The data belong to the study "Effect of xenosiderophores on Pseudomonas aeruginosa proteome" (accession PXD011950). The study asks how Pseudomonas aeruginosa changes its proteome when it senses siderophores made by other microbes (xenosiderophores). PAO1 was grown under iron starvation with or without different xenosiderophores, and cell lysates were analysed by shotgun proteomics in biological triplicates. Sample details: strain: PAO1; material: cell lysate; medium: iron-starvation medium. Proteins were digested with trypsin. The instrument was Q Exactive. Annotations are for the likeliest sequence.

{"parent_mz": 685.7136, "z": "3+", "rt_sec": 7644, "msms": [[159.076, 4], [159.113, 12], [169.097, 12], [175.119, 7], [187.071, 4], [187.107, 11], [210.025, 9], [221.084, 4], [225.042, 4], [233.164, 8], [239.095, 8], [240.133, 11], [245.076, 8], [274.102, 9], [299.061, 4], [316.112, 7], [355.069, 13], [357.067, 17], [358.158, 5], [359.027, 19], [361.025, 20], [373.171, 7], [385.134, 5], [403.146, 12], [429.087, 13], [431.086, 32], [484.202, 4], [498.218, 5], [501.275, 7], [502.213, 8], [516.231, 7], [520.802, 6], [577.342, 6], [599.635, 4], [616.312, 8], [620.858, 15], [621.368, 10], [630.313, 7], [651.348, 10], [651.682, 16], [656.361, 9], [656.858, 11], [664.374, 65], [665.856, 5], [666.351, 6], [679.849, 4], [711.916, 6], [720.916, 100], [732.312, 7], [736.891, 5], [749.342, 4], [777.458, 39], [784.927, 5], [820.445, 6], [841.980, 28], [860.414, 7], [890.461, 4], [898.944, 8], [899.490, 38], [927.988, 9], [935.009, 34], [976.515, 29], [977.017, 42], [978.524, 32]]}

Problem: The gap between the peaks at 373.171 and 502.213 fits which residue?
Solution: The gap amounts to 129.042; the matching residue is glutamate (E) at residue mass 129.043.

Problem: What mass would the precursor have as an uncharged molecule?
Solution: By the relation M = (m/z − 1.00728) × 3, M is 2054.119 Da.

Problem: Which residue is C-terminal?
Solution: Arginine (R)

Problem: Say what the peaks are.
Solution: 175.119 y1, 501.275 y4, 520.802 y9^2, 577.342 y10^2, 620.858 y11^2, 664.374 y12^2, 720.916 y13^2, 777.458 y14^2, 841.980 y15^2, 899.490 y16^2, 935.009 y17^2, 978.524 y18^2, 187.107 b2, 373.171 b4, 502.213 b5, 711.916 y13-18^2, 169.097 b2-18, 240.133 b3-18, 484.202 b5-18, 159.113 a2, 159.076 internal-SA, 187.071 internal-AD, 245.076 internal-DE, 274.102 internal-SAD, 316.112 internal-ADE, 358.158 internal-DEI, 403.146 internal-SADE

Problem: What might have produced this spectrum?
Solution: VSADEILSSIAAQIRPQTR (99%)

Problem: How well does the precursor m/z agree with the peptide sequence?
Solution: m/z calculated: 685.7113. Resulting error: +3.4 ppm.

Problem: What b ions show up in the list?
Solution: b2, b4 and b5.

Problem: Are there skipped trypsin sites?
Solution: No missed sites.